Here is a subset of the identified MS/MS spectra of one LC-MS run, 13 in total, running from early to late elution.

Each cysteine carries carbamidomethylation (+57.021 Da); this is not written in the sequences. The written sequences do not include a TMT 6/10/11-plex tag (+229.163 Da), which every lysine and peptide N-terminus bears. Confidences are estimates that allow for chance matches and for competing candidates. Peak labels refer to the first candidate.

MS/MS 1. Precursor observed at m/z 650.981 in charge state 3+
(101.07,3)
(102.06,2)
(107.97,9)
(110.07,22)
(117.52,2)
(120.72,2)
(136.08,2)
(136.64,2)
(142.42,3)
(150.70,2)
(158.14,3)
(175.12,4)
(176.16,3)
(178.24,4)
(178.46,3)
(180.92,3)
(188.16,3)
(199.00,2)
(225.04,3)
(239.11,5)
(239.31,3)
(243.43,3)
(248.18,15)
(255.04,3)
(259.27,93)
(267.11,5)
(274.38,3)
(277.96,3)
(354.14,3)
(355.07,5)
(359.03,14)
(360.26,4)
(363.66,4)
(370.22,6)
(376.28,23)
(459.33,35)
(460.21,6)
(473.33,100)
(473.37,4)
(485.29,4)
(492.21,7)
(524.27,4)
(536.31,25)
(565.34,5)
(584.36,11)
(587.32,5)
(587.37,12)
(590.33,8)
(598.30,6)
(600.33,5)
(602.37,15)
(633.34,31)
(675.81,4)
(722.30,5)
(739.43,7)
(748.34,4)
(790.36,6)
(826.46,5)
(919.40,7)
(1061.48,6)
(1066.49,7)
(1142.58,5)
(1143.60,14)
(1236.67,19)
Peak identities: y1 +K (376.28); y2 +P (473.33); y3 +E (602.37); y4 +H (739.43); y4^2 (370.22); y5 +S (826.46); y3-H2O (584.36); b5-CH4SO (790.36); b6-CH4SO (919.40); b8-CH4SO (1061.48); internal SHE (354.14); imm Q (101.07); imm E (102.06); imm H (110.07)
Top hit: M[Oxidation]M[Oxidation]SDQEAASHEPK
Certainty: probable, 90%
Monoisotopic mass: 1949.9229 Da
Matched intensity: 34%
Measured neutral mass: 1949.921 Da

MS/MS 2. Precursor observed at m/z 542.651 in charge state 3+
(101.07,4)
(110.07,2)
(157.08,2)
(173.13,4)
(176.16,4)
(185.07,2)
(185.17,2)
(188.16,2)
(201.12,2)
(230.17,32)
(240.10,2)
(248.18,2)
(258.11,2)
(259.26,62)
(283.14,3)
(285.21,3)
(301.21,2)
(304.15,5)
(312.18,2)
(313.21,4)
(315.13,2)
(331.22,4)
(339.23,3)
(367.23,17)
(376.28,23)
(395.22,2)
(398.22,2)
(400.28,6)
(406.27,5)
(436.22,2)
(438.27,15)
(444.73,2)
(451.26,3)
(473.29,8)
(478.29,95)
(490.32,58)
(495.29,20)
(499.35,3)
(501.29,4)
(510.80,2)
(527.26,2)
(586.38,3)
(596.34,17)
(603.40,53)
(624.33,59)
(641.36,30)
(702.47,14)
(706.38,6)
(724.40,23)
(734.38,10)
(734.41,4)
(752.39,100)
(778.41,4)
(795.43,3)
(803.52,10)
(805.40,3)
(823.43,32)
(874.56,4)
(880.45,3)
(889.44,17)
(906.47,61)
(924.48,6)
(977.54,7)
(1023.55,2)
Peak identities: y1 +K (376.28); y2 +N (490.32); y3 +I (603.40); y4 +V (702.47); y5 +T (803.52); y6 +A (874.56); b1 +H (367.23); b2 +A (438.27); b3 +G (495.29); b4 +E (624.33); b5 +Q (752.39); b6 +A (823.43); b7 +T (924.48); b8 +V (1023.55); y2-NH3 (473.29); y3-NH3 (586.38); b5-H2O (734.38); b7-H2O (906.47); a1 (339.23); a4 (596.34); a5 (724.40); a6 (795.43); internal TV-CO (173.13); internal TV (201.12); internal EQ-H2O (240.10); internal EQ (258.11); internal GEQ (315.13); imm Q (101.07); imm H (110.07); intact tag (230.17)
Top hit: HAGEQATVINK
Certainty: confident, 99%
Monoisotopic mass: 1624.9302 Da
Matched intensity: 66%
Measured neutral mass: 1624.931 Da

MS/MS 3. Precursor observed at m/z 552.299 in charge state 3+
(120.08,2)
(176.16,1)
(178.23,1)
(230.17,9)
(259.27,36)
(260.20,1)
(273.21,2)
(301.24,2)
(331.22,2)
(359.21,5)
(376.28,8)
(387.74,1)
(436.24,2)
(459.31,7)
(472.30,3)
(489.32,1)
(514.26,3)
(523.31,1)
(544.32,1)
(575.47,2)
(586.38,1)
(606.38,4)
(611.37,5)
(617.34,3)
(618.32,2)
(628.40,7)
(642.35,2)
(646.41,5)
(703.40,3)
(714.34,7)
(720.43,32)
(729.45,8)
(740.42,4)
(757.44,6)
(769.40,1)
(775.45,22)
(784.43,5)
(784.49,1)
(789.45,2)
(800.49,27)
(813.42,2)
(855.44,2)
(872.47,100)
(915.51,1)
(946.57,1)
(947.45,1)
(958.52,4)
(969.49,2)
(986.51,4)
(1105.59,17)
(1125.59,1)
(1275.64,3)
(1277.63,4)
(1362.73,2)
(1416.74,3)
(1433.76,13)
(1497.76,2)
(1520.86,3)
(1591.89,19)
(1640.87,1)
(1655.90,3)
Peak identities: y1 +K (376.28); y2 +M[Oxidation] (523.31); y4 +NF (784.43); y6^2 +EN (514.26); b1 +E (359.21); b2 +L (472.30); b3 +R (628.40); b4 +E (757.44); y2-CH4SO (459.31); y3-CH4SO (606.38); y4-CH4SO (720.43); b3-NH3 (611.37); b4-NH3 (740.42); a1 (331.22); a4 (729.45); imm F (120.08); intact tag (230.17)
Top hit: ELRENNFM[Oxidation]K
Certainty: probable, 90%
Monoisotopic mass: 1653.8914 Da
Matched intensity: 26%
Measured neutral mass: 1653.875 Da

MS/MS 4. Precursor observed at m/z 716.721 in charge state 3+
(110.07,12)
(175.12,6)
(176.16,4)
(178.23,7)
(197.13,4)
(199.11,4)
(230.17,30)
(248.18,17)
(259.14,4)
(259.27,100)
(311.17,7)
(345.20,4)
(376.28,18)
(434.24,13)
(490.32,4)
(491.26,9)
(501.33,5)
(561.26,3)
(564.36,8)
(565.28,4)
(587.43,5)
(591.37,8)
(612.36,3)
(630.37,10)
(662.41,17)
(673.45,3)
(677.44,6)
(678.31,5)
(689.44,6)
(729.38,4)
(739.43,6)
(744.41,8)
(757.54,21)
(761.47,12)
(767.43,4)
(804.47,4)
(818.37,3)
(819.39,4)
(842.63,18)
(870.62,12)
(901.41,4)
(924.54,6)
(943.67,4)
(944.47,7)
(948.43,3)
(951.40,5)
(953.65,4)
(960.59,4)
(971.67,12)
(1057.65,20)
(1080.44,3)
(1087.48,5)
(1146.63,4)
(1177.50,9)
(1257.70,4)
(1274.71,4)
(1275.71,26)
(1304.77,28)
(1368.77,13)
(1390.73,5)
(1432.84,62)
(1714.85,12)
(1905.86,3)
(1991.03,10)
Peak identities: y1 +R (175.12); y4 +GTT (434.24); y6 +ED (678.31); y9 +ASD (951.40); y10 +E (1080.44); y11 +P (1177.50); b1 +K (587.43); b3 +LG (757.54); b4 +I (870.62); b5 +T (971.67); y2-NH3 (259.14); a4 (842.63); a5 (943.67); intact tag (230.17)
Top hit: KLGITPEASDEDGTTR
Certainty: probable, 90%
Monoisotopic mass: 2147.1476 Da
Matched intensity: 22%
Measured neutral mass: 2147.141 Da

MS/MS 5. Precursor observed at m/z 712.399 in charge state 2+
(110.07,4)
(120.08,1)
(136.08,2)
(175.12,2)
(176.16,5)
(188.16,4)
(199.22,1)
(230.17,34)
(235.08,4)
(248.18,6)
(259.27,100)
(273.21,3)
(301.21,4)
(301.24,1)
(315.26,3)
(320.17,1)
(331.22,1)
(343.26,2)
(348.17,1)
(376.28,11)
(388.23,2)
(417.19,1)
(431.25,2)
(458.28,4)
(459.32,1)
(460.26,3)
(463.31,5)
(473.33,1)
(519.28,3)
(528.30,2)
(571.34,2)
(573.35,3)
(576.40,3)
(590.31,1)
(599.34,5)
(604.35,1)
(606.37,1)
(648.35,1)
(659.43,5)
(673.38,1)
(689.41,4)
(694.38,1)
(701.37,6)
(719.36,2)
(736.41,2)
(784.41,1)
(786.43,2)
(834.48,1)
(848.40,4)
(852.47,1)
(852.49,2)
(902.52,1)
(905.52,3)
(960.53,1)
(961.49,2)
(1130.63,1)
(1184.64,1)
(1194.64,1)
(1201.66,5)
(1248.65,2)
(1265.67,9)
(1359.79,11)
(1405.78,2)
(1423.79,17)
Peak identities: y1 +K (376.28); y2 +S (463.31); y3 +I (576.40); b1 +L (343.26); b2 +D (458.28); b5 +AGD (701.37); b6 +M[Oxidation] (848.40); b7 +I (961.49); y4-CH4SO (659.43); y7-CH4SO (902.52); b6-CH4SO (784.41); a1 (315.26); a5 (673.38); p (1423.79); intact tag (230.17)
Top hit: LDAGDM[Oxidation]ISK
Certainty: probable, 90%
Monoisotopic mass: 1422.7794 Da
Matched intensity: 30%
Measured neutral mass: 1422.783 Da
Likely also present: TELYPESK (2+), giving b2 (460.26); b3 (573.35); y4 (689.41); b4 (736.41); y5 (852.47)

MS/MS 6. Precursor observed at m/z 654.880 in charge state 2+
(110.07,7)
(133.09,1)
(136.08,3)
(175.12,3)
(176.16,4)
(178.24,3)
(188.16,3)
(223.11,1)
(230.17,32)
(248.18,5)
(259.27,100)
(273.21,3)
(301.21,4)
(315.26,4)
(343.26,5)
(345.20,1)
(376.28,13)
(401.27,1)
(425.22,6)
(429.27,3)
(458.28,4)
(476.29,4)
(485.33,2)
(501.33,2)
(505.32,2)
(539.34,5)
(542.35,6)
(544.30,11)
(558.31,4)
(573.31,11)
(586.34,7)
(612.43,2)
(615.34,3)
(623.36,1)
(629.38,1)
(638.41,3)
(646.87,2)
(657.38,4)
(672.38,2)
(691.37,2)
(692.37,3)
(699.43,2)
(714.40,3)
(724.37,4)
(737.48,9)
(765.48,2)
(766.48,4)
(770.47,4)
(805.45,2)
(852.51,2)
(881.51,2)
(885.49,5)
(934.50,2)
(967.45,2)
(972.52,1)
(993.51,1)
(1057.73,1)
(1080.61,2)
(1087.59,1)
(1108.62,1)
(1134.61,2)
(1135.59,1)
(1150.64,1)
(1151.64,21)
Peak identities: y1 +K (376.28); y2 +E (505.32); y4 +FL (765.48); b1 +A (301.21); b2 +Q (429.27); b3 +D (544.30); b4 +F (691.37); a1 (273.21); a2 (401.27); intact tag (230.17)
Top hit: AQDFLEK
Certainty: probable, 90%
Monoisotopic mass: 1307.7491 Da
Matched intensity: 20%
Measured neutral mass: 1307.745 Da

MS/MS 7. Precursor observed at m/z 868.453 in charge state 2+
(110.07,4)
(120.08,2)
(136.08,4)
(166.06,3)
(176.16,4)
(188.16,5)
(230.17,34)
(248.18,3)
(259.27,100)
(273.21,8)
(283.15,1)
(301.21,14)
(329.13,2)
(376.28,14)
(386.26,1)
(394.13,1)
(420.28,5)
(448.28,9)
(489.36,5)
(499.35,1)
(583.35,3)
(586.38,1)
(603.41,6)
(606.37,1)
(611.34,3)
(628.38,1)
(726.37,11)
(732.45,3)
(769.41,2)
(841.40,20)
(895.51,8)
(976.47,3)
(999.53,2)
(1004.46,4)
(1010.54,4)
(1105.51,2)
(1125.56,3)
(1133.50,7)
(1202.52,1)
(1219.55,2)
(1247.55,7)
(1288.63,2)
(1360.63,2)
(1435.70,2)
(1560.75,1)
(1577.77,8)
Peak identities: y1 +K (376.28); y2 +L (489.36); y3 +N (603.41); y4 +E (732.45); y5 +Y (895.51); y6 +D (1010.54); y7 +D (1125.56); y8 +Y (1288.63); y9 +F (1435.70); b1 +A (301.21); b2 +F (448.28); b3 +Y (611.34); b4 +D (726.37); b5 +D (841.40); b6 +Y (1004.46); b7 +E (1133.50); b8 +N (1247.55); b9 +L (1360.63); y3-NH3 (586.38); a1 (273.21); a2 (420.28); a3 (583.35); a6 (976.47); a7 (1105.51); a8 (1219.55); internal YDD (394.13); imm F (120.08); imm Y (136.08); intact tag (230.17)
Top hit: AFYDDYENLK
Certainty: confident, 99%
Monoisotopic mass: 1734.8870 Da
Matched intensity: 57%
Measured neutral mass: 1734.891 Da

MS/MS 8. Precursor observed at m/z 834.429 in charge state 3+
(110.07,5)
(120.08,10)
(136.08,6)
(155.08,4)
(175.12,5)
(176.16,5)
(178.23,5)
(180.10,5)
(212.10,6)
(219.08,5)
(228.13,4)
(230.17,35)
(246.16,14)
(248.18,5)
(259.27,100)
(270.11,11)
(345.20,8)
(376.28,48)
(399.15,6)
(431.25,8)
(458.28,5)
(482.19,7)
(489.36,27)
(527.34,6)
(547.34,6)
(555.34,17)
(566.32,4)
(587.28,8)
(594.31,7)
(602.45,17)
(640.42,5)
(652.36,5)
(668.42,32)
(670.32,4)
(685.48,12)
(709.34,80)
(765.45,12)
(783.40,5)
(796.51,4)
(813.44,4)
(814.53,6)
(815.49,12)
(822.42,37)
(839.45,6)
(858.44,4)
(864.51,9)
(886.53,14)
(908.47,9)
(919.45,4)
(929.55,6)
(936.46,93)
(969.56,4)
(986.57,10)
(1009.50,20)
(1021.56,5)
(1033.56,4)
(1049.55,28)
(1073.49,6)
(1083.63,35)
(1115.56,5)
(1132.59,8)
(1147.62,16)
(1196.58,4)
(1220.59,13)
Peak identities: y1 +K (376.28); y2 +I (489.36); y3 +L (602.45); y8 (1147.62); b2 +SN (431.25); b3 +Y (594.31); b4 +D (709.34); b5 +L (822.42); b6 +N (936.46); b7 +L (1049.55); b8 +M[Oxidation] (1196.58); y4-CH4SO (685.48); y5-CH4SO (814.53); y6-CH4SO (929.55); y7-CH4SO (986.57); y8-CH4SO (1083.63); b6-NH3 (919.45); b8-CH4SO (1132.59); a3 (566.32); a6 (908.47); a7 (1021.56); internal PG (155.08); internal M[Oxidation]A (219.08); internal LN (228.13); internal PGD (270.11); internal PGDE (399.15); imm Y (136.08); intact tag (230.17)
Top hit: SNYDLNLM[Oxidation]ASPGDEM[Oxidation]LIK
Certainty: confident, 99%
Monoisotopic mass: 2500.2595 Da
Matched intensity: 58%
Measured neutral mass: 2500.265 Da

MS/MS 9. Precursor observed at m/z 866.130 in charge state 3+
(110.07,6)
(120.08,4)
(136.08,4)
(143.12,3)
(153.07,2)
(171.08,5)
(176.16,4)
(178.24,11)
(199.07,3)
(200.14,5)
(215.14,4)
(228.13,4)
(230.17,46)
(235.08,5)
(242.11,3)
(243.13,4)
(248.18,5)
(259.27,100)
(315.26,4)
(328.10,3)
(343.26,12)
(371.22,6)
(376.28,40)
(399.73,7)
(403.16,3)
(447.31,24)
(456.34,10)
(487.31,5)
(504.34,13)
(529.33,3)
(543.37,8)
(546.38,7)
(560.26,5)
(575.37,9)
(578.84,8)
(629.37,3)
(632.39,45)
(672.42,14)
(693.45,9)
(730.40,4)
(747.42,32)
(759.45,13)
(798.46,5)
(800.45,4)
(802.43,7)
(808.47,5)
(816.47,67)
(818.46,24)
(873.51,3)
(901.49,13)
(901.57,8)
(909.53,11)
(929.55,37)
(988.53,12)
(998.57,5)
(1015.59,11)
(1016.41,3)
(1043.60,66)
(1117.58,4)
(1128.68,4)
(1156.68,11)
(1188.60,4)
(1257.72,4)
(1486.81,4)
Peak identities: y1 +K (376.28); y2 +Q (504.34); y3 +A (575.37); y4 +G (632.39); y5 +D (747.42); y6 +A (818.46); b1 +I (343.26); b2 +L (456.34); b3 +S (543.37); b4 +E (672.42); b5 +S (759.45); b6 +G (816.47); b7 +L (929.55); b8 +N (1043.60); b9 +I (1156.68); y2-NH3 (487.31); y5-NH3 (730.40); y6-H2O (800.45); y8-CH4SO (988.53); y9-CH4SO (1117.58); b6-H2O (798.46); a1 (315.26); a8 (1015.59); a9 (1128.68); internal LN-CO (200.14); internal IT (215.14); internal LN (228.13); internal SM[Oxidation] (235.08); intact tag (230.17)
Top hit: ILSESGLNITSAESM[Oxidation]ADGAQK
Certainty: probable, 90%
Monoisotopic mass: 2595.3467 Da
Matched intensity: 64%
Measured neutral mass: 2595.368 Da

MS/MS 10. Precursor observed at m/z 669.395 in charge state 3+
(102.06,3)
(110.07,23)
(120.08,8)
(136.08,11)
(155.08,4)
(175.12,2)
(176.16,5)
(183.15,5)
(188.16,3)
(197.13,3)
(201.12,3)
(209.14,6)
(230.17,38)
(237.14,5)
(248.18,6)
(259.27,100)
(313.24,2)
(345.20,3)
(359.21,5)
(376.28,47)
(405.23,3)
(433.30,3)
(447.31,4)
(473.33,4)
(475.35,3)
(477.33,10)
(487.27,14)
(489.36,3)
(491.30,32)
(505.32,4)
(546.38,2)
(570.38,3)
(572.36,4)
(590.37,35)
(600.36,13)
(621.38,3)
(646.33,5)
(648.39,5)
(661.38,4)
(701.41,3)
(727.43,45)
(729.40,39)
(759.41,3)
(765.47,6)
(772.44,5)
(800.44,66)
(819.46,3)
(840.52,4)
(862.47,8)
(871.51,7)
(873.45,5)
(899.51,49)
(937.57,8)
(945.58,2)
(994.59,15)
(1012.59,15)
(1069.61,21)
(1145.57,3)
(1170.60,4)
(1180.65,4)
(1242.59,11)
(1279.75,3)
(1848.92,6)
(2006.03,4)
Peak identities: y1 +K (376.28); y2 +D (491.30); y3 +V (590.37); y4 +H (727.43); y5 +I (840.52); y6 +P (937.57); y7 +G (994.59); b1 +E (359.21); b2 +Q (487.27); b3 +I (600.36); b4 +E (729.40); b5 +A (800.44); b6 +V (899.51); b7 +I (1012.59); b8 +G (1069.61); b10 +PI (1279.75); a3 (572.36); a4 (701.41); a5 (772.44); a6 (871.51); internal GP (155.08); internal HV-CO (209.14); internal HV (237.14); internal GPIH (405.23); imm E (102.06); imm H (110.07); intact tag (230.17)
Top hit: EQIEAVIGPIHVDK
Certainty: confident, 99%
Monoisotopic mass: 2005.1614 Da
Matched intensity: 66%
Measured neutral mass: 2005.163 Da

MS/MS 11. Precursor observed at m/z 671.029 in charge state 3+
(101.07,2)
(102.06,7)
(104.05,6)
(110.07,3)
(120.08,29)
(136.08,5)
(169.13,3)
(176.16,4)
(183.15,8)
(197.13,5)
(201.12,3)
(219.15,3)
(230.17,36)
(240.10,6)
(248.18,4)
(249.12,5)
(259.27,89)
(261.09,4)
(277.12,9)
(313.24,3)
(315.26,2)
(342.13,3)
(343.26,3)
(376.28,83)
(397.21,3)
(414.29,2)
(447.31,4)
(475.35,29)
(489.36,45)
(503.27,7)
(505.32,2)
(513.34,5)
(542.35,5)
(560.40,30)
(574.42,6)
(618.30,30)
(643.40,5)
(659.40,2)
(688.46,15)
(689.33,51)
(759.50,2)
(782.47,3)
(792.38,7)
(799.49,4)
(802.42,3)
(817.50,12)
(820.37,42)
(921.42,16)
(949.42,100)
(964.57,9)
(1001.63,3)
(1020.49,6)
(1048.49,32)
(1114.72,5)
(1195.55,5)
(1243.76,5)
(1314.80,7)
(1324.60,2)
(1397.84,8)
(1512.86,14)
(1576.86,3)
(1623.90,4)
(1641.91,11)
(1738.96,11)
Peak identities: y1 +K (376.28); y2 +L (489.36); y3 +A (560.40); y4 +Q (688.46); y5 +E (817.50); y6 +F (964.57); y5-H2O (799.49); imm Q (101.07); imm E (102.06); imm M (104.05); imm F (120.08); intact tag (230.17)
Top hit: TGNDAMEVFEQALK
Certainty: probable, 90%
Monoisotopic mass: 2010.0498 Da
Matched intensity: 31%
Measured neutral mass: 2010.065 Da

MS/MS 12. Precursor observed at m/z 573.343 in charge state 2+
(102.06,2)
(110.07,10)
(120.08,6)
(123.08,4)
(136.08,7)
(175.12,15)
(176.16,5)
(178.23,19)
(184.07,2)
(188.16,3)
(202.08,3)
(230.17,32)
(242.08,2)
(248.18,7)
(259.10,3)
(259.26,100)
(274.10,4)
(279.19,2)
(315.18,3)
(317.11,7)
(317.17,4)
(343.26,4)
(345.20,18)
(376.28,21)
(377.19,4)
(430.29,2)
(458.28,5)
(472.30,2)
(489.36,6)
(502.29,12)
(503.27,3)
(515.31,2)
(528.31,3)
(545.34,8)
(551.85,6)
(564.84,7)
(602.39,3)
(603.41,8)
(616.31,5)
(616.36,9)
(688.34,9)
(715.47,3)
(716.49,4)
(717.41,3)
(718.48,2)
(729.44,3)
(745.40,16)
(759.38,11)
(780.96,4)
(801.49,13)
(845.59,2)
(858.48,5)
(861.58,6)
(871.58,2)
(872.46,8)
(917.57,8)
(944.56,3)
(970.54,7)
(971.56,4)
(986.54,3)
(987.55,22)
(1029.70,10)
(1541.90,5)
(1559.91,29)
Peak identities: y1 +R (175.12); y7 (801.49); b1 +D (345.20); b3 +GL (515.31); b4 +T (616.36); b5 +E (745.40); b6 +I (858.48); b7 +L (971.56); a5 (717.41); imm E (102.06); intact tag (230.17)
Top hit: DGLTEILR
Certainty: probable, 90%
Monoisotopic mass: 1144.6655 Da
Matched intensity: 22%
Measured neutral mass: 1144.671 Da

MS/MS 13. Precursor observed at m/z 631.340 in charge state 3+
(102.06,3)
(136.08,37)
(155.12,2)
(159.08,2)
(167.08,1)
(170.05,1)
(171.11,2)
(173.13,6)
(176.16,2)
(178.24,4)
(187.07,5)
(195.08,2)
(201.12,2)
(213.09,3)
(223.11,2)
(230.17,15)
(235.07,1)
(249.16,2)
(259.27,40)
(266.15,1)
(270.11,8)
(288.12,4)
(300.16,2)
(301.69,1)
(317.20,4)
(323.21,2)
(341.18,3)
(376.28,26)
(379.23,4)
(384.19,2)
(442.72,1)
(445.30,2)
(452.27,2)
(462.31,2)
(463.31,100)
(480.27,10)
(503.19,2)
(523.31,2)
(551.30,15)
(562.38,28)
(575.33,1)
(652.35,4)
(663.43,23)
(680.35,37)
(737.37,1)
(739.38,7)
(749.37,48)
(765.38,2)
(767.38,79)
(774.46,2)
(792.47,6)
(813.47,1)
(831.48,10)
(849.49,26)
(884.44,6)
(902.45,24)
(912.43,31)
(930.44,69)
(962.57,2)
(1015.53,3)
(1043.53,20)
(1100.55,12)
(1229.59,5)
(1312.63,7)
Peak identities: y1 +K (376.28); y2 +S (463.31); y3 +V (562.38); y4 +T (663.43); y5 +E (792.47); y6 +G (849.49); y7 +L (962.57); b1 +S (317.20); b2 +Y (480.27); b3 +A (551.30); b4 +E (680.35); b5 +S (767.38); b6 +Y (930.44); b7 +L (1043.53); b8 +G (1100.55); b9 +E (1229.59); y2-H2O (445.30); y4-H2O^2 (323.21); y5-H2O (774.46); y6-H2O (831.48); b5-H2O (749.37); b6-H2O (912.43); b10-H2O (1312.63); a2 (452.27); a3 (523.31); a4 (652.35); a5 (739.38); a6 (902.45); a7 (1015.53); internal GE-CO (159.08); internal LG (171.11); internal TV-CO (173.13); internal GE (187.07); internal TV (201.12); internal AES-H2O (270.11); internal AES (288.12); internal LGE (300.16); imm E (102.06); imm Y (136.08); intact tag (230.17)
Top hit: SYAESYLGETVSK
Certainty: confident, 99%
Monoisotopic mass: 1890.9981 Da
Matched intensity: 89%
Measured neutral mass: 1890.998 Da

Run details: Sample organism: Bacillus subtilis PY79. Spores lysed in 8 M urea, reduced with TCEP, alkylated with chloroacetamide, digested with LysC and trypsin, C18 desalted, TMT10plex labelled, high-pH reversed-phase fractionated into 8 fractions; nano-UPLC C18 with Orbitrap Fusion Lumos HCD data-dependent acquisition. Conditions of this sample: strain: PY79; material: mature spores; extract: high pH reversed-phase peptide fraction; fraction: 3. The digestion used trypsin.